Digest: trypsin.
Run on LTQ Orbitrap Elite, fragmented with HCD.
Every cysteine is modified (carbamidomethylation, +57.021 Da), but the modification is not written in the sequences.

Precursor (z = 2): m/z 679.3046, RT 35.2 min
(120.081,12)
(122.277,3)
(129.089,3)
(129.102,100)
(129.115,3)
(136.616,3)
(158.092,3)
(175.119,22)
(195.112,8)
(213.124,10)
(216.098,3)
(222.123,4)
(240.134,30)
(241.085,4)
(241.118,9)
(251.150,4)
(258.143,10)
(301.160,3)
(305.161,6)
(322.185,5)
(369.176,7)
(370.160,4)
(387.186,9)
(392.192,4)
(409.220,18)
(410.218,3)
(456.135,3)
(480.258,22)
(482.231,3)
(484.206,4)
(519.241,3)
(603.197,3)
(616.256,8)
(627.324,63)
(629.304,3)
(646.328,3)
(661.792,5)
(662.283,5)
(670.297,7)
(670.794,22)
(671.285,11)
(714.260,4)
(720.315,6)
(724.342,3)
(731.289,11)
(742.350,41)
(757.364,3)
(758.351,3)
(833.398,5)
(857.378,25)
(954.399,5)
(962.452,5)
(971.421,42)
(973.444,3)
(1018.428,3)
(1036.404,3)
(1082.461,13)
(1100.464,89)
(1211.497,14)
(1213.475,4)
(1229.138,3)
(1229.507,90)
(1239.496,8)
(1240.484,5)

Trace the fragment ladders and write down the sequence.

Neutral mass 1356.595 Da (precursor m/z 679.3046, 2+).

y series from the C-terminal end, starting value H2O + H+ (19.018):
y1 175.119: +156.101 = R
y2 322.185: +147.066 = F
y3 409.220: +87.035 = S
y4 480.258: +71.038 = A
y5 627.324: +147.066 = F
y6 742.350: +115.026 = D
y7 857.378: +115.028 = D
y8 971.421: +114.043 = N
y9 1100.464: +129.043 = E
y10 1229.507: +129.043 = E
Difference between MH+ and the last y ion: 128.09 = K

b series | from N-terminus | start H+ (1.007):
b2 258.143: +257.136 = maybe A + W, or E + K, or R + T; order not shown
b3 387.186: +129.043 = E
b5 616.256: +229.070 = maybe D + N; order not shown
b6 731.289: +115.033 = D

The peptide matched here is KEENDDFASFR; its mass is calculated as 1356.595 Da.

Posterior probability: 0.99
Ion assignments:
- 120.081: imm. F
- 129.115: imm. R
- 158.092: y1-17
- 175.119: y1
- 240.134: b2-18
- 241.118: b2-17
- 258.143: b2
- 305.161: y2-17
- 322.185: y2
- 369.176: b3-18
- 370.160: b3-17
- 387.186: b3
- 392.192: y3-17
- 409.220: y3
- 480.258: y4
- 484.206: b4-17
- 616.256: b5
- 627.324: y5
- 670.297: parent-18^2+
- 670.794: parent-17^2+
- 714.260: b6-17
- 724.342: y6-18
- 731.289: b6
- 742.350: y6
- 857.378: y7
- 954.399: y8-17
- 971.421: y8
- 1082.461: y9-18
- 1100.464: y9
- 1211.497: y10-18
- 1229.507: y10